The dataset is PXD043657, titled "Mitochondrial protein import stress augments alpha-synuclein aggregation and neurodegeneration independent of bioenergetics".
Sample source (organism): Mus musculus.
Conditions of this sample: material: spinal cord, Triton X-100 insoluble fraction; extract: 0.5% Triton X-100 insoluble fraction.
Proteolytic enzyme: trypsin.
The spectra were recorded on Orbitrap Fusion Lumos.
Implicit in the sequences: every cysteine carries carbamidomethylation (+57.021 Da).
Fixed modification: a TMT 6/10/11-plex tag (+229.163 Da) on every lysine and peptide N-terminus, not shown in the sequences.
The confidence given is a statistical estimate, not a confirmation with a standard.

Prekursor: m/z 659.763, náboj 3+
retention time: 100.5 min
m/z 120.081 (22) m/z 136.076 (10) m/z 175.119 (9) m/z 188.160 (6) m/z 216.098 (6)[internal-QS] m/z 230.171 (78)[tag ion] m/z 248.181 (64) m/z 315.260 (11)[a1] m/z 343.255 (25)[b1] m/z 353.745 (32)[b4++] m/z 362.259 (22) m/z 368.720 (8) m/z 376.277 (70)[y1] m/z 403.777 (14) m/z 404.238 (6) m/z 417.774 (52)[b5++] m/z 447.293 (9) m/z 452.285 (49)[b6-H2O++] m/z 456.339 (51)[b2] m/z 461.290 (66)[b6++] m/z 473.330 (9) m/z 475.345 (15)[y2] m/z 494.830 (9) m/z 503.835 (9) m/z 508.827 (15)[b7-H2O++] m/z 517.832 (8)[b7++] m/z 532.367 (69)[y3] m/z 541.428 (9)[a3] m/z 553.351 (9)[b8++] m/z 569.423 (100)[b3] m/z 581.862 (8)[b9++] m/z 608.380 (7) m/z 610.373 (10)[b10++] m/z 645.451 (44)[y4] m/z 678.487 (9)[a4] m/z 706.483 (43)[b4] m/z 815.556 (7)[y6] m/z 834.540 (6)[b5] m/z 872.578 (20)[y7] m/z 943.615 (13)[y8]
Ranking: {"LLIHQSLAGGIIGVK": "confident, 99%"}
Formula: C86[13C]8H163N21[15N]2O22; Explained intensity: 80%; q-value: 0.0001; Protein match: Heterogeneous nuclear ribonucleoprotein K (Hnrnpk, P61979); Location: 149-163; Order taken from the database: none